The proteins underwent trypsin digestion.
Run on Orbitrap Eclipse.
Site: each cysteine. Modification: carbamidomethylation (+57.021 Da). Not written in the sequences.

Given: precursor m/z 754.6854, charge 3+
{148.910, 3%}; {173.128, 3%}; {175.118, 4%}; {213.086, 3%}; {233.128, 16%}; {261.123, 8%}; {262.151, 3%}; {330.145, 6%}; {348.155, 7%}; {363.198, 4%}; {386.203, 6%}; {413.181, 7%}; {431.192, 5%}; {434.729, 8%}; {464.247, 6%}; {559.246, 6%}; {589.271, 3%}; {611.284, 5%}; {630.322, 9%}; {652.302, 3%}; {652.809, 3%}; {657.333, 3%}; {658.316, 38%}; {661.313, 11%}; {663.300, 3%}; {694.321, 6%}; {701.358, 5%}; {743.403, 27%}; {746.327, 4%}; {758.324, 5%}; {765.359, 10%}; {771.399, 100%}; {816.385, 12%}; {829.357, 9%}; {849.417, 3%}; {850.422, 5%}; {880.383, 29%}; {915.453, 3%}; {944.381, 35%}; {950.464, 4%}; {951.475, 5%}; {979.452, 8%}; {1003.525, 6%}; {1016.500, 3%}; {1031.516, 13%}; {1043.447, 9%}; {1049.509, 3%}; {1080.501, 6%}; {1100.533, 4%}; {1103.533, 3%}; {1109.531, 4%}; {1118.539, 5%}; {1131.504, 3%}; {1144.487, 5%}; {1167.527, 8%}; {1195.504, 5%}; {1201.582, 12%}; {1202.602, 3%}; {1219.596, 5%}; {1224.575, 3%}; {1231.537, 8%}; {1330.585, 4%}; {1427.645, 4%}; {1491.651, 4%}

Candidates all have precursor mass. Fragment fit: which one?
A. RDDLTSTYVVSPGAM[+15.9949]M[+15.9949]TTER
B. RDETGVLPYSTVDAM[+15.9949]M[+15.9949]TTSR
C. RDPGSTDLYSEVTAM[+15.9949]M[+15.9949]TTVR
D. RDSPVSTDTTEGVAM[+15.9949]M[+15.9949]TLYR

Candidate B: RDETGVLPYSTVDAM[+15.9949]M[+15.9949]TTSR.

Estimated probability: 0.99
Labelled peaks:
- 175.118: y(1)
- 262.151: y(2)
- 363.198: y(3)
- 464.247: y(4)
- 611.284: y(5)
- 758.324: y(6)
- 829.357: y(7)
- 944.381: y(8)
- 1043.447: y(9)
- 1144.487: y(10)
- 1231.537: y(11)
- 1491.651: y(13)
- 746.327: y(13)++
- 559.246: b(5)
- 658.316: b(6)
- 771.399: b(7)
- 386.203: b(7)++
- 434.729: b(8)++
- 1031.516: b(9)
- 1118.539: b(10)
- 1219.596: b(11)
- 694.321: y(6)-CH4SO
- 765.359: y(7)-CH4SO
- 880.383: y(8)-CH4SO
- 979.452: y(9)-CH4SO
- 1080.501: y(10)-CH4SO
- 1167.527: y(11)-CH4SO
- 1427.645: y(13)-CH4SO
- 1100.533: b(10)-H2O
- 1201.582: b(11)-H2O
- 630.322: a(6)
- 743.403: a(7)
- 1003.525: a(9)
- 233.128: PY-CO internal
- 261.123: PY internal
- 330.145: PYS-H2O internal
- 348.155: PYS internal
- 663.300: PYSTVD internal